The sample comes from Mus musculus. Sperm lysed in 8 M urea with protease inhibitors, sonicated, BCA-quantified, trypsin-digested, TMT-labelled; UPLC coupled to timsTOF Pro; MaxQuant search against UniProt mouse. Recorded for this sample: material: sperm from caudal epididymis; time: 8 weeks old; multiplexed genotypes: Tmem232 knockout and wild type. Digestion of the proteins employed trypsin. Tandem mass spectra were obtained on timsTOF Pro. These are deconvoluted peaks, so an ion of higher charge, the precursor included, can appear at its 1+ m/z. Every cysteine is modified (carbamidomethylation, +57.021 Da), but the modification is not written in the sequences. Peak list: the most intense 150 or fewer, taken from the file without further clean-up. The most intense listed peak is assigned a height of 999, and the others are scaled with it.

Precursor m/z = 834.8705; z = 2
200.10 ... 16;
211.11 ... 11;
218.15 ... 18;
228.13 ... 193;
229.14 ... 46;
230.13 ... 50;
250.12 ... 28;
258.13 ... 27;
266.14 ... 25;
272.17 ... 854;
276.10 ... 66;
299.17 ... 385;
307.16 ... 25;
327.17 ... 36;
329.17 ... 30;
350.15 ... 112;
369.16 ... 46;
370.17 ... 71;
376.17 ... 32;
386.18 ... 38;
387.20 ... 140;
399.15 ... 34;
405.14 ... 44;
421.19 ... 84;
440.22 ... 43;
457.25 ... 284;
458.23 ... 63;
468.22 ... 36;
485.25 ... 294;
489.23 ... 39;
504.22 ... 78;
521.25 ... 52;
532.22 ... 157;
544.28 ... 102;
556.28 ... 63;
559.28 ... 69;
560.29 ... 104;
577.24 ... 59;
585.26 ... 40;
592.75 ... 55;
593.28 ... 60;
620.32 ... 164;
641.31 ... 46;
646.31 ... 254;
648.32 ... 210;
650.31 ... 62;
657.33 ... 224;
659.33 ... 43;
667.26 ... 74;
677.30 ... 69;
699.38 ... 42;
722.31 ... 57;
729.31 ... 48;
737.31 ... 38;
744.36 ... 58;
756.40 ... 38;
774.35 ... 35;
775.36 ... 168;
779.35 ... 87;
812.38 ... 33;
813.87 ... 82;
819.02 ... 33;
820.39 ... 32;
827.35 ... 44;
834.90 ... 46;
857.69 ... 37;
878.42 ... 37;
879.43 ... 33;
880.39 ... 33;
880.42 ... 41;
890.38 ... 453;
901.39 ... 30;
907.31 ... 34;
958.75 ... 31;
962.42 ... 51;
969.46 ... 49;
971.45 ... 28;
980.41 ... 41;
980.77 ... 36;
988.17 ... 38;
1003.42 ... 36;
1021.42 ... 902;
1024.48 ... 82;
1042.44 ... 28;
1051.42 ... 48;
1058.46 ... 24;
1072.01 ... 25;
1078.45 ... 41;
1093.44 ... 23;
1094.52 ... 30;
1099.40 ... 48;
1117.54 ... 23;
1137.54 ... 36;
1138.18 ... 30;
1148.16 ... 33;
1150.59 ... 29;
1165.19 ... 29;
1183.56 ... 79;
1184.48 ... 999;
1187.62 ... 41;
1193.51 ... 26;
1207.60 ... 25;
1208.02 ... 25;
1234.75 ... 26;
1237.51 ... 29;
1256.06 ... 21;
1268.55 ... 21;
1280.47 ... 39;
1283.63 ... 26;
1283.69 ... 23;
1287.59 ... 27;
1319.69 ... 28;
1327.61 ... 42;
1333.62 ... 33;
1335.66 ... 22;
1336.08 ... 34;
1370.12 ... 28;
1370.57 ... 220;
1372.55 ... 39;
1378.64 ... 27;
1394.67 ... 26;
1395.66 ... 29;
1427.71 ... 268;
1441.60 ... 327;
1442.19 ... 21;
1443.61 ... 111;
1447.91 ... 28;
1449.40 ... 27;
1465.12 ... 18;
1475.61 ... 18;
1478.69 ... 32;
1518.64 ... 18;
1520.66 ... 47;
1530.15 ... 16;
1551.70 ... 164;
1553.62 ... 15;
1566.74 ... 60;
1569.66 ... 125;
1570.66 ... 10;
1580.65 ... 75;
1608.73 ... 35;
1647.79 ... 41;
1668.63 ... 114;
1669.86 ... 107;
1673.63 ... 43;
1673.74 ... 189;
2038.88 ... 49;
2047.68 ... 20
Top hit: VQAWYMDESTADPR - near certain, 99%
Modifications: none
Molecular formula: C72H105N19O25S
Calculated mass: 1667.7250 Da
Intensity explained: 54%
Protein: Acireductone dioxygenase (Adi1, Q99JT9)
Residues: 2-15
Species: Mus musculus
Fragment annotation: 211.11 is b2-NH3; 228.13 is b2; 229.14 is b2 M+1; 272.17 is y2; 299.17 is b3; 350.15 is internal WY; 370.17 is y3-NH3; 386.18 is internal QAW; 387.20 is y3; 421.19 is internal AWY; 440.22 is y4-H2O; 457.25 is a4; 458.23 is y4; 468.22 is b4-NH3; 485.25 is b4; 559.28 is y5; 592.75 is y10^2; 646.31 is y6; 648.32 is b5; 775.36 is y7; 779.35 is b6; 890.38 is y8; 1003.42 is y9-H2O; 1021.42 is y9; 1093.44 is b9-NH3; 1184.48 is y10; 1193.51 is b10-H2O; 1370.57 is y11; 1441.60 is y12; 1569.66 is y13; 1570.66 is y13 M+1